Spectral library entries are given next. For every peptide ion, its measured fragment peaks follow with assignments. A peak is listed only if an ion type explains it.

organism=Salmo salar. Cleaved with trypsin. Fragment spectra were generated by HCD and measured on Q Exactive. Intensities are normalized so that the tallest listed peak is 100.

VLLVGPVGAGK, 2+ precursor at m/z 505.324
70.067 [29] (imm. P)
72.082 [62] (imm. V)
84.082 [40] (imm. K-NH3)
86.098 [100] (imm. L/I)
129.102 [30] (y1-H2O)
185.165 [87] (a2)
204.134 [4] (y2)
213.160 [82] (b2)
326.243 [7] (b3)
332.192 [25] (y4)
382.209 [5] (int PVGAG)
528.313 [4] (y6)
585.340 [39] (y7)
684.401 [23] (y8)
797.485 [20] (y9)
Probability: 99%